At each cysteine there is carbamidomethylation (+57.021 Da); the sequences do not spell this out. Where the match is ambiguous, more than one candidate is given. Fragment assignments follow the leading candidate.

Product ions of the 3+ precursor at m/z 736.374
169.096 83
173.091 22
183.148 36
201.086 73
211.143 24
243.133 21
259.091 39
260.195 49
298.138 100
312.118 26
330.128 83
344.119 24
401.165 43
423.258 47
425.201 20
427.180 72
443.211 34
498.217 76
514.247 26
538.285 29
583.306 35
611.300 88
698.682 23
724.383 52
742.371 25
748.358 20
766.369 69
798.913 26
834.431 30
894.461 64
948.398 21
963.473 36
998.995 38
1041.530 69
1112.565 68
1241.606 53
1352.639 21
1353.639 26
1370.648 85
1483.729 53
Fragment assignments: 169.10 -> int(PA); 173.09 -> int(AE-CO); 183.15 -> a(2); 201.09 -> int(AE); 211.14 -> b(2); 243.13 -> int(LE); 259.09 -> int(EE); 260.20 -> y(2); 298.14 -> int(PAE); 312.12 -> int(AEE-H2O); 330.13 -> int(AEE); 344.12 -> int(NND); 401.17 -> int(AEEA); 423.26 -> y(3); 427.18 -> int(PAEE); 443.21 -> int(EEAL); 498.22 -> int(PAEEA); 538.29 -> y(4); 583.31 -> a(6); 611.30 -> b(6); 698.68 -> y(18)+++; 724.38 -> b(7); 742.37 -> y(12)++; 748.36 -> y(6)-H2O; 766.37 -> y(6); 798.91 -> y(13)++; 834.43 -> y(14)++; 894.46 -> y(7); 963.47 -> y(16)++; 999.00 -> y(17)++; 1041.53 -> y(8); 1112.57 -> y(9); 1241.61 -> y(10); 1352.64 -> y(11)-H2O; 1353.64 -> y(11)-H2O isotope; 1370.65 -> y(11); 1483.73 -> y(12)
Potential peptides:
#1 IPAEEALLEEAFKNNDYLK: 99%
PTMs: none
Formula: C100H155N23O33
Matched intensity: 96%
Bonds covered: 15 of 18
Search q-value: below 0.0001
Protein match: Sensory/regulatory protein RpfC (Fjoh_3925, A5FCZ0)
Residues: 583-601
Taxon: Flavobacterium johnsoniae
Stretches of unproven order: L18-K19

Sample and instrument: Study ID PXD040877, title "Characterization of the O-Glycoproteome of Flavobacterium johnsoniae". Sample from Flavobacterium johnsoniae UW101. The sample: strain: UW101; material: soluble fraction; extract: SDS-PAGE gel bands, trypsin digest. The proteins were cleaved with trypsin. What were the spectra measured on? Orbitrap Fusion Lumos.